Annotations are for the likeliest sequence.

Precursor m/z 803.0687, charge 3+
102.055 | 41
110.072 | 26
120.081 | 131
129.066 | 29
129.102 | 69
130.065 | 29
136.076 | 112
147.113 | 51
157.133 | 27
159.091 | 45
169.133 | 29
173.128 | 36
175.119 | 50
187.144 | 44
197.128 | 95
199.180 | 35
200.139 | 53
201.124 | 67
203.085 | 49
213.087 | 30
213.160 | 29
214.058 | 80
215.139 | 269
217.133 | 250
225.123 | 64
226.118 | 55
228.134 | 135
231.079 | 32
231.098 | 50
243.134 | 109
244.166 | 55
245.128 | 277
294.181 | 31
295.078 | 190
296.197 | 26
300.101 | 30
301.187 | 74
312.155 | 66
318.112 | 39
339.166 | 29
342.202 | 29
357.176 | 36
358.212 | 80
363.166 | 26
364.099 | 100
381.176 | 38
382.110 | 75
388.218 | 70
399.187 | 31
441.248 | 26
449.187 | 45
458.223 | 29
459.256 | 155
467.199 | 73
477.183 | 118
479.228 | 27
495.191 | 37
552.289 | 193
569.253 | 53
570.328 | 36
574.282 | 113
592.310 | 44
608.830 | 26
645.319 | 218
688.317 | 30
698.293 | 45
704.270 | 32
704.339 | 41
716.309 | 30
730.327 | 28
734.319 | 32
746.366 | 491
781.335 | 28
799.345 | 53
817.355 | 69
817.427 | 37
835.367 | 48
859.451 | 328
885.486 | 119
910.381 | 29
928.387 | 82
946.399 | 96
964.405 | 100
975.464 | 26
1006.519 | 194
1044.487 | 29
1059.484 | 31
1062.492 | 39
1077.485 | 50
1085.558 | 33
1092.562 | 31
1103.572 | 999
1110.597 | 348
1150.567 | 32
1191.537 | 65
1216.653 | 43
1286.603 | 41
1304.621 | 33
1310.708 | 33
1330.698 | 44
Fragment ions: 147.113 y1, 244.166 y2, 301.187 y3, 388.218 y4, 459.256 y5, 574.282 y6, 645.319 y7, 746.366 y8, 859.451 y9, 1006.519 y10, 1103.572 y11, 552.289 y11²⁺, 1216.653 y12, 608.830 y12²⁺, 1330.698 y13, 243.134 b2, 734.319 b7, 835.367 b8, 964.405 b9, 1077.485 b10, 1191.537 b11, 1304.621 b12, 129.102 y1-H2O, 441.248 y5-H2O, 1085.558 y11-H2O, 225.123 b2-H2O, 312.155 b3-H2O, 399.187 b4-H2O, 716.309 b7-H2O, 817.355 b8-H2O, 946.399 b9-H2O, 1059.484 b10-H2O, 1286.603 b12-H2O, 102.055 a1, 215.139 a2, 173.128 internal LS-CO, 200.139 internal IN-CO, 201.124 internal LS, 213.087 internal TE-H2O, 217.133 internal PF-CO, 228.134 internal IN, 231.098 internal TE, 245.128 internal PF, 339.166 internal EIN-H2O, 357.176 internal EIN, 358.212 internal LPF, 458.223 internal TEIN, 120.081 F immonium
Sequence: ELSSSTETEINLPFITADASGPK (0.99)
Molecular formula: C104H167N25O40; Monoisotopic mass: 2406.1802 Da; Backbone bonds with an ion: 17 of 22; Neutral mass: 2406.184 Da

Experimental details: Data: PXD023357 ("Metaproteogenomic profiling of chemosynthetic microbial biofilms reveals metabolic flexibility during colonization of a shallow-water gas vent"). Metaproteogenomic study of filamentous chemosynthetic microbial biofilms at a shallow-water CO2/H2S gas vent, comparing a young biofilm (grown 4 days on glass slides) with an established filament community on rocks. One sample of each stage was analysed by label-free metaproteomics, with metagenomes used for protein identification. Experimental condition: organism: microbial mat metagenome (Epsilon- and Gammaproteobacteria); material: filamentous microbial biofilm; setting: shallow-water marine gas vent, about 3 m depth; extract: total protein, Laemmli buffer and urea, in-gel trypsin digest; method: label-free nanoLC-MS/MS, C18, Q Exactive HF, data-dependent acquisition. Digest: trypsin.